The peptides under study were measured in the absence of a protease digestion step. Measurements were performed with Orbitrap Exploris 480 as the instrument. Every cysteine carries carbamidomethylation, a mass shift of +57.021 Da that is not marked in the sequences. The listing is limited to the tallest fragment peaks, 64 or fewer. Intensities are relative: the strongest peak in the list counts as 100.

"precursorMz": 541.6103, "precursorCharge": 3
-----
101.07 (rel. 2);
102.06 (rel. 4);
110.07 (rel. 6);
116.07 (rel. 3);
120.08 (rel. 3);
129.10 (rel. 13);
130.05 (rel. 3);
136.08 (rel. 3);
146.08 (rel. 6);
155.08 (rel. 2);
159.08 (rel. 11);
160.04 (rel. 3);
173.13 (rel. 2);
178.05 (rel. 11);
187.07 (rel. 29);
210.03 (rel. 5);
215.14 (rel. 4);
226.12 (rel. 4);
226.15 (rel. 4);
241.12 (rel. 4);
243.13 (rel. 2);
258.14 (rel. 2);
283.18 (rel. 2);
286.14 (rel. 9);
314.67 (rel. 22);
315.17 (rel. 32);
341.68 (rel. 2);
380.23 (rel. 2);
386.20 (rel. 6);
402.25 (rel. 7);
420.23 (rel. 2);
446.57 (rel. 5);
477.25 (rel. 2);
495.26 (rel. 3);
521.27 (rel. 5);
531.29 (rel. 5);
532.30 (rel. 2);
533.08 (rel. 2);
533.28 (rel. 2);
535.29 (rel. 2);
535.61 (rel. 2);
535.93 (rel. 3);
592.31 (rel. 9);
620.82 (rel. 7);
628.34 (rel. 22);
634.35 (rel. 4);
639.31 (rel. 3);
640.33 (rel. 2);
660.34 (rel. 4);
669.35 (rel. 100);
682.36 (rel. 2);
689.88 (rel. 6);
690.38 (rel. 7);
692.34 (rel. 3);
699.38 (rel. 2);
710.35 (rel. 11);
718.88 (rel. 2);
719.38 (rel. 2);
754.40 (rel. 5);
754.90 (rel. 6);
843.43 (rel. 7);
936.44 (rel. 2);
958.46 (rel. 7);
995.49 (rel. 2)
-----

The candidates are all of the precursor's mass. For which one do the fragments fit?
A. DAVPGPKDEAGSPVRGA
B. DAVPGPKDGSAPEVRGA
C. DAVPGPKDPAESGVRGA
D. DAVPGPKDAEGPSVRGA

DAVPGPKDGSAPEVRGA, candidate B. A count of matched b and y ions gives 10 for A, 15 for B, 10 for C and 10 for D.

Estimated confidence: 0.99
Ion assignments: imm(E) 102.06, internal-PG 155.08, a2 159.08, b2 187.07, internal-PK 226.15, a3 258.14, internal-GPK 283.18, b3 286.14, y6(2+) 314.67, y7-NH3(2+) 341.68, internal-PGPK 380.23, y4 402.25, y14(3+) 446.57, internal-PGPKD 495.26, y5 531.29, precursor-NH3(3+) 535.93, y12(2+) 592.31, y13(2+) 620.82, y6 628.34, y14-H2O(2+) 660.34, y14(2+) 669.35, y7-NH3 682.36, y7 699.38, y15(2+) 718.88, y15(2+)+i 719.38, y16(2+) 754.40, y16(2+)+i 754.90, y9 843.43, y10 958.46, b11 995.49